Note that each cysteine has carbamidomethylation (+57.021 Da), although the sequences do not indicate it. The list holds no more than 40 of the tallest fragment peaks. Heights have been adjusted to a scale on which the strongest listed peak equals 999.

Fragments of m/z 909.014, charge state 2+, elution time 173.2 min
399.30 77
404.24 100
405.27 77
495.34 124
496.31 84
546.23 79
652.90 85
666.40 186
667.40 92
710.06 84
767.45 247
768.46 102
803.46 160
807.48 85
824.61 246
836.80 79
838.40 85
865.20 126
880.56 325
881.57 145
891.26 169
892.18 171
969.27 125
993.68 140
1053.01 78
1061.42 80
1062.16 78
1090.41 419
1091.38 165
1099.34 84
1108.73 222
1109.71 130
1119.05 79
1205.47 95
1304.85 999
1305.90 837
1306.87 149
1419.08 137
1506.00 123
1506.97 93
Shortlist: {"LVVSNPVDILTYVAWK": "about even", "IVVSNPVDILTYVAWK": "about even"}
Precursor neutral mass: 1816.013 Da
Annotated peaks under the best match: [(399.30, "b4"), (404.24, "y3"), (495.34, "b5-H2O"), (652.90, "y11 2+"), (666.40, "y5"), (667.40, "y5 iso1"), (710.06, "y12 2+"), (767.45, "y6"), (768.46, "y6 iso1"), (807.48, "b8-NH3"), (824.61, "b8"), (880.56, "y7"), (881.57, "y7 iso1"), (993.68, "y8"), (1108.73, "y9"), (1109.71, "y9 iso1"), (1304.85, "y11"), (1305.90, "y11 iso1"), (1419.08, "y12"), (1506.00, "y13"), (1506.97, "y13 iso1")]

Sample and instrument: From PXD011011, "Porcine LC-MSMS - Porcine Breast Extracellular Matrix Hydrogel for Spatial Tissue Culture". The analysed material came from Sus scrofa domesticus. Recorded for this sample: material: decellularized breast fatty tissue extracellular matrix. Proteolytic enzyme: trypsin. Spectra were acquired on LTQ Orbitrap Elite. Expect fragment mass errors of up to 0.5 m/z.